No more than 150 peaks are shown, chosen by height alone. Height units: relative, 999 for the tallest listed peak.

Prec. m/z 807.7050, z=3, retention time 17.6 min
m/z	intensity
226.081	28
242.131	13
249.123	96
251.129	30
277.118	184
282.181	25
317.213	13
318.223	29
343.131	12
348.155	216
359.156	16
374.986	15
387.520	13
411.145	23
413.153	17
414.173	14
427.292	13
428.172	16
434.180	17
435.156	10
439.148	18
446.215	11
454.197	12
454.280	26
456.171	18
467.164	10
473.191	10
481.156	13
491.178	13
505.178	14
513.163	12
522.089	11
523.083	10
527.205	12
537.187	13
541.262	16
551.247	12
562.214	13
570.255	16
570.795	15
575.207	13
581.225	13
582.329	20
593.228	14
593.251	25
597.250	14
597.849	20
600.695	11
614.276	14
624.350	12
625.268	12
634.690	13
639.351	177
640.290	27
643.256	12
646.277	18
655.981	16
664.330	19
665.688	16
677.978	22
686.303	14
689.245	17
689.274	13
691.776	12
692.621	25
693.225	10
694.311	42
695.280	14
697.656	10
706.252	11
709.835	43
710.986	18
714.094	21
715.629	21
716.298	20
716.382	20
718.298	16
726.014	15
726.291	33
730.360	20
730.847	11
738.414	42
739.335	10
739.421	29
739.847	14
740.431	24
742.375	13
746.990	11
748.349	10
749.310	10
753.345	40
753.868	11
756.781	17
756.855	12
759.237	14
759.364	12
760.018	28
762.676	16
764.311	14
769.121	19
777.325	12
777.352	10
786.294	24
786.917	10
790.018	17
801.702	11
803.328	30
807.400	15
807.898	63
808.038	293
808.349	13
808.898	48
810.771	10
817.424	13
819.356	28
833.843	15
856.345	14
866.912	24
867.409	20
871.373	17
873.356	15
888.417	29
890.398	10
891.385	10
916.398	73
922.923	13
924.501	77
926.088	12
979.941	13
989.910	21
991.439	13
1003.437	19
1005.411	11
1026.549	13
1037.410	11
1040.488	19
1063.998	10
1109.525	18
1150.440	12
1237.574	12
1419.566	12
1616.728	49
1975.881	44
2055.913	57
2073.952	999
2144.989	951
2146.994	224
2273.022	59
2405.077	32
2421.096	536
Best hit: FEAPDENISYDDTWVGQHGLK
Estimated probability: 0.99
Other contenders: none close
Mods: none; Calculated monoisotopic mass: 2420.0921 Da; Bonds covered: 13 of 20; Protein match: Probable metabolite transport protein YBR241C (YBR241C, P38142); Position in protein: 57-77; Species: Saccharomyces cerevisiae; Neutral mass: 2420.093 Da; Order not fixed by the main ion series: F1-E2, P4-E6, Y10-D11, D12-T13, G19-K21
Peak identities: y3 at 317.213 | y4 at 454.280 | y5 at 582.329 | y6 at 639.351 | y7 at 738.414 | y8 at 924.501 | y10^2 at 570.795 | y12^2 at 709.835 | y13^2 at 753.345 | y15^2 at 866.912 | y18 at 2073.952 | y19 at 2144.989 | b2 at 277.118 | b3 at 348.155 | b6 at 689.274 | b7 at 803.328 | b8 at 916.398 | b9 at 1003.437 | y11-H2O at 1237.574 | y16-NH3^2 at 922.923 | y17-H2O^2 at 979.941 | y18-H2O at 2055.913 | y19-H2O^2 at 1063.998 | b7-NH3 at 786.294 | a2 at 249.123 | precursor-H2O^3 at 801.702 | precursor at 2421.096 | int. PDEN at 456.171 | int. SYDD at 481.156 | y7 iso1 at 739.421 | y7 iso2 at 740.431 | y15^2 iso1 at 867.409

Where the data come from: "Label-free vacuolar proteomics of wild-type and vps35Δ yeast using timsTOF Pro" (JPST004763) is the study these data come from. The biological material was derived from Saccharomyces cerevisiae. Vacuoles were isolated from wild-type and vps35 deletion Saccharomyces cerevisiae grown to stationary phase and analysed by label-free proteomics. The aim was to identify retromer cargoes that accumulate in vacuoles when the retromer subunit Vps35 is missing. Sample conditions: strain: BY4741; material: isolated vacuoles; genotype: wild type; time: stationary phase. The protein sample was treated with trypsin for digestion. Mass spectrometer used: timsTOF Pro.